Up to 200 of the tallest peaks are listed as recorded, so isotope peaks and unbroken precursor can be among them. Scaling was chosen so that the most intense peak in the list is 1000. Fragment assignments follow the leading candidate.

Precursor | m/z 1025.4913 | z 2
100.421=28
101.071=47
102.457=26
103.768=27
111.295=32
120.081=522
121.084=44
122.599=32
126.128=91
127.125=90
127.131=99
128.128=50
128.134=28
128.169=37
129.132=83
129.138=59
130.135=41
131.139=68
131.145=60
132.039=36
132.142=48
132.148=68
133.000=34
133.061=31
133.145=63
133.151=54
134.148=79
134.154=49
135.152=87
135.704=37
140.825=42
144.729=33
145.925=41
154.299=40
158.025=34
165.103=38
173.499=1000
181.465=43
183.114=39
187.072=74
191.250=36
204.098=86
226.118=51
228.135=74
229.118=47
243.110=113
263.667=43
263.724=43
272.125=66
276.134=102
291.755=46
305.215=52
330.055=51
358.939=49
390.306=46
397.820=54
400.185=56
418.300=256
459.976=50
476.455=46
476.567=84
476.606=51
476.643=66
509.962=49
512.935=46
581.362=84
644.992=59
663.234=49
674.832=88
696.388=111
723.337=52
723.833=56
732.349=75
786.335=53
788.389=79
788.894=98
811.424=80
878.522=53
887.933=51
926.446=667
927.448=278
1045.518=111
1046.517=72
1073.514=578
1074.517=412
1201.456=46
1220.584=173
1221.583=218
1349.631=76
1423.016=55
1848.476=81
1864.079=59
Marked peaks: 204.098 y2, 418.300 b1, 581.362 b2, 696.388 b3, 811.424 b4, 926.446 b5, 1073.514 b6, 1220.584 b7, 187.072 y2-NH3, 390.306 a1, 1045.518 a6, 228.135 internal GVA, 272.125 internal DGV, 400.185 internal NLDG, 101.071 imm Q, 120.081 imm F, 305.215 whole tag, 126.128 reporter, 127.125 reporter, 127.131 reporter, 128.128 reporter, 128.134 reporter, 129.132 reporter, 129.138 reporter, 130.135 reporter, 131.139 reporter, 131.145 reporter, 132.142 reporter, 132.148 reporter, 133.145 reporter, 133.151 reporter, 134.148 reporter, 134.154 reporter, 135.152 reporter, 121.084 imm F iso1, 927.448 b5 iso1, 1046.517 a6 iso1, 1074.517 b6 iso1, 1221.583 b7 iso1
Hits:
1. (tmtpro)-IYDDDFFQNLDGVAN (0.99)
Mods: a TMTpro tag on the N-terminus
Formula: C86[13C]7H133N19[15N]2O31
Calculated mass: 2048.9652 Da
Mass error: +1.4 ppm
Intensity explained: 59%
Cleavages seen: 8 of 14
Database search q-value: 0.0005
Protein's organism: Mus musculus
Measured neutral mass: 2048.968 Da

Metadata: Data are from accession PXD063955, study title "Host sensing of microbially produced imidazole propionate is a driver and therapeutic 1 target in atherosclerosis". The specimen is from Mus musculus. Proteins were cut into peptides with trypsin. Fragmentation: HCD; instrument: Orbitrap Fusion.